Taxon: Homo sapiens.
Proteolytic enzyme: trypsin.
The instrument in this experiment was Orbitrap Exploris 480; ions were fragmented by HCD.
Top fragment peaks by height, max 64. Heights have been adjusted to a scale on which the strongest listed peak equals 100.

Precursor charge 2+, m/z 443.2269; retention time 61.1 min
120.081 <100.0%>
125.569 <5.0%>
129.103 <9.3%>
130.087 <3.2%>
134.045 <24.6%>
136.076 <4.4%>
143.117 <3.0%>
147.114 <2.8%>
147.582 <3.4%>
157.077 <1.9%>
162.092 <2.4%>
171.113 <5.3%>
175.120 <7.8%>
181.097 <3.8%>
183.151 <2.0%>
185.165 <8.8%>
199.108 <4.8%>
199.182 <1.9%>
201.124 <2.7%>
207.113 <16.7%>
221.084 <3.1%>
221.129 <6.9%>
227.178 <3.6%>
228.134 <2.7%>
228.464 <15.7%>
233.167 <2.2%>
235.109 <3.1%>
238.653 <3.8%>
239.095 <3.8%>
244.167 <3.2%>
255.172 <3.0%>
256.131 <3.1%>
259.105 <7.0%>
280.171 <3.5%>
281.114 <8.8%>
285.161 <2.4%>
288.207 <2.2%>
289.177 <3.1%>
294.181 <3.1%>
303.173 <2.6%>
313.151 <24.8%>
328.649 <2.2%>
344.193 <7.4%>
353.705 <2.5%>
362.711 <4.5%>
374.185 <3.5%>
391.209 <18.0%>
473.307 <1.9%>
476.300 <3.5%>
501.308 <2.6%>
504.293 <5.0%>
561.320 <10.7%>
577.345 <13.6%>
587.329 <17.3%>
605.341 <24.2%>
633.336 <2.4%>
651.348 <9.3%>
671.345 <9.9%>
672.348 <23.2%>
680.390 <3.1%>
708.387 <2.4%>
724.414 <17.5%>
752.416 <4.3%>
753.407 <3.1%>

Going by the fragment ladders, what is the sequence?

The precursor's neutral mass is 884.439 Da, given m/z 443.2269 and charge 2+.

The y-ion series, read from the C-terminus, with a start of 19.018 (water plus a proton):
y1 134.045: +115.027 = D
y2 281.114: +147.069 = F
y 651.348: +370.234 = a gap, left open
The whole peptide (MH+) lies 234.10 above the last y ion, matching possibly A + Y, or F + S, or H + P (order not shown)

Beginning at a proton (1.007), read the b ions from the N-terminus:
b2 235.109: +234.102 = possibly A + Y, or F + S, or H + P (order not shown)
b3 391.209: +156.100 = R
b4 504.293: +113.084 = L/I
b5 605.341: +101.048 = T
b6 752.416: +147.075 = F
Delta mass, final b ion to full peptide (MH+ minus water): 115.02 = D

Putting the steps together: <gap 234.102>RLTFD. This is not a full sequence. L stands for leucine or isoleucine, which have the same mass.

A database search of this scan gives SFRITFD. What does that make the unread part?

234.102: SF, 234.100 by calculation
The peptide's calculated mass is 884.439 Da.

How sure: confident, 98%
Marked peaks: F immonium 120.081 | y1 134.045 | a2 207.113 | b2 235.109 | y2 281.114 | b5 2+ 303.173 | b3-NH3 374.185 | b3 391.209 | a4 476.300 | b4 504.293 | a5 577.345 | b5-H2O 587.329 | b5 605.341 | y5-H2O 633.336 | y5 651.348 | a6 724.414 | b6 752.416